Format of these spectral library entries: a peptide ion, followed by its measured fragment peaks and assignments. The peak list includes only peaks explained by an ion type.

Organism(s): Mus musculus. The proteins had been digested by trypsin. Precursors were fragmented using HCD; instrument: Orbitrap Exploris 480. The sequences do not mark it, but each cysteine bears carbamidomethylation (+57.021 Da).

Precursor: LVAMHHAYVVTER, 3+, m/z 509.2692
-----
- 185.165 1000 <a2>
- 974.509 957 <y8>
- 837.447 854 <y7>
- 110.071 701 <imm. H>
- 766.410 459 <y6>
- 657.326 382 <y11²⁺>
- 175.119 377 <y1>
- 340.144 334 <internal-AMH>
- 487.757 324 <y8²⁺>
- 556.287 315 <y9²⁺>
- 213.160 284 <b2>
- 504.279 283 <y4>
- 603.348 259 <y5>
- 706.861 212 <y12²⁺>
- 136.076 196 <imm. Y>
- 405.212 151 <y3>
- 275.126 124 <internal-HH>
-----
Posterior probability: 99%

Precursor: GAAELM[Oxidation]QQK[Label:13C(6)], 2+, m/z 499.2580
-----
- 129.066 1000 <b2>
- 669.373 757 <y5>
- 135.123 734 <y1-H2O>
- 556.288 498 <y4>
- 200.103 397 <b3>
- 798.418 392 <y6>
- 201.086 374 <internal-AE>
- 869.447 328 <y7>
- 605.373 324 <y5-CH4SO>
- 173.093 283 <internal-AE-CO>
- 805.459 227 <y7-CH4SO>
- 153.134 190 <y1>
- 734.421 187 <y6-CH4SO>
- 492.289 158 <y4-CH4SO>
- 392.227 154 <y3-NH3>
- 281.192 137 <y2>
- 391.239 131 <y3-H2O>
- 136.107 128 <y1-NH3>
- 652.350 113 <y5-NH3>
- 264.166 109 <y2-NH3>
-----
Posterior probability: 99%

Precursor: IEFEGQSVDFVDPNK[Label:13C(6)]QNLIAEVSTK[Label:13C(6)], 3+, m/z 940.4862
-----
- 243.134 1000 <b2>
- 215.139 692 <a2>
- 120.081 481 <imm. F>
- 1453.845 439 <y13>
- 1151.117 399 <y21²⁺>
- 640.362 365 <y6>
- 727.427 352 <y13²⁺>
- 1058.579 317 <y19²⁺>
- 341.213 314 <y3>
- 277.118 292 <internal-EF>
- 249.123 266 <internal-EF-CO>
- 1289.173 225 <y23²⁺>
- 440.282 213 <y4>
- 965.522 184 <y17²⁺>
- 753.446 176 <y7>
- 390.203 172 <b3>
- 1568.875 153 <y14>
- 1215.634 147 <y22²⁺>
- 569.326 138 <y5>
- 908.010 135 <y16²⁺>
- 980.582 127 <y9>
- 1015.057 123 <y18²⁺>
- 1108.644 117 <y10>
- 254.180 106 <y2>
- 135.123 86 <y1-H2O>
- 785.443 85 <y14²⁺ isotope>
- 153.133 82 <y1>
- 186.088 81 <internal-GQ>
- 334.140 78 <internal-FEG>
- 1142.595 78 <y21-NH3²⁺>
- 784.941 70 <y14²⁺>
-----
Posterior probability: 99%

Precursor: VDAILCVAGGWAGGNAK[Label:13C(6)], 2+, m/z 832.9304
-----
- 286.139 1000 <b3>
- 823.410 874 <y9>
- 894.452 773 <y10>
- 1266.636 636 <y13>
- 1153.566 613 <y12>
- 371.231 432 <a4>
- 993.520 426 <y11>
- 452.257 408 <y5>
- 215.104 402 <b2>
- 135.123 377 <y1-H2O>
- 399.224 319 <b4>
- 300.157 292 <internal-DAI>
- 523.299 262 <y6>
- 153.133 231 <y1>
- 709.380 178 <y7>
- 766.396 174 <y8>
-----
Posterior probability: 99%

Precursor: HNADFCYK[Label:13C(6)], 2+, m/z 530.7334
-----
- 110.072 1000 <imm. H>
- 136.076 218 <imm. Y>
- 923.405 204 <y7>
- 252.109 155 <b2>
- 135.123 134 <y1-H2O>
- 316.197 121 <y2>
- 153.133 117 <y1>
- 623.296 116 <y4>
- 585.243 105 <b5>
- 438.174 103 <b4>
- 809.362 102 <y6>
- 133.043 94 <imm. C(cam)>
- 476.227 87 <y3>
- 136.106 80 <y1-NH3>
- 745.273 71 <b6>
- 120.081 70 <imm. F>
- 235.082 51 <b2-NH3>
- 738.325 42 <y5>
- 186.087 39 <internal-NA>
- 906.375 34 <y7-NH3>
- 557.248 33 <a5>
- 323.146 30 <b3>
- 301.113 29 <internal-NAD>
- 448.185 25 <internal-NADF>
- 305.135 24 <b3-H2O>
- 728.245 24 <b6-NH3>
- 224.115 23 <a2>
- 717.276 22 <a6>
- 308.106 21 <internal-FC>
-----
Posterior probability: 99%